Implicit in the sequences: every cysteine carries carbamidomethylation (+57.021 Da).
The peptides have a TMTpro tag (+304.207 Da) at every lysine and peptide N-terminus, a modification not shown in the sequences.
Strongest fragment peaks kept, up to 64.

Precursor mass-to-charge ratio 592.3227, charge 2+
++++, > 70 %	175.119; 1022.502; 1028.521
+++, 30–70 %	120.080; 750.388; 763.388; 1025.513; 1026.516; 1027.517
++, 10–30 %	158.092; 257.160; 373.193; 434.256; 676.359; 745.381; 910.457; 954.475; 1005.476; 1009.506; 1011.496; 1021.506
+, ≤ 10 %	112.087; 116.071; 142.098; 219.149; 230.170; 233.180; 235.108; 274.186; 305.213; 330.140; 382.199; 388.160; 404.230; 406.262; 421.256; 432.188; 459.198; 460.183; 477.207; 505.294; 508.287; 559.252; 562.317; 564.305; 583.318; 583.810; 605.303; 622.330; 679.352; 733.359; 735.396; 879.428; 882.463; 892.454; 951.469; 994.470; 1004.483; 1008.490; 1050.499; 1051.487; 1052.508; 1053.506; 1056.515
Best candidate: EAGNSFVR
Confidence in the match: confident
Next best: none
Mods: only the fixed ones
Calculated monoisotopic mass: 1182.6318 Da
Mass error: -0.8 ppm
Explained intensity: 44%
Cleavages seen: 7 of 7
Taxon: Homo sapiens
Assignments:
- 175.119: y1
- 750.388: y7
- 120.080: imm(F)
- 763.388: b5
- 676.359: b4
- 434.256: b1
- 910.457: b6
- 257.160: y2-NH3
- 745.381: b5-H2O
- 158.092: y1-NH3
- 508.287: y4
- 605.303: y5-NH3
- 882.463: a6
- 562.317: b3
- 679.352: y6
- 274.186: y2
- 421.256: y3
- 112.087: imm(R-NH3)
- 505.294: b2
- 735.396: a5
- 583.318: precursor-H2O++
- 892.454: b6-H2O
- 330.140: int(AGNS)
- 404.230: y3-NH3
- 406.262: a1
- 235.108: int(SF)
- 622.330: y5
- 305.213: whole tag
- 583.810: precursor-NH3++
- 733.359: y7-NH3

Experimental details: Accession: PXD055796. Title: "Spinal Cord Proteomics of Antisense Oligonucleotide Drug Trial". The sample originates from Homo sapiens. Conditions of this sample: run type: fraction series; material: spinal cord tissue; extract: high-pH reversed-phase peptide fraction; fraction: 57. Protease used: trypsin. Instrument: Orbitrap Astral (fragmentation by HCD).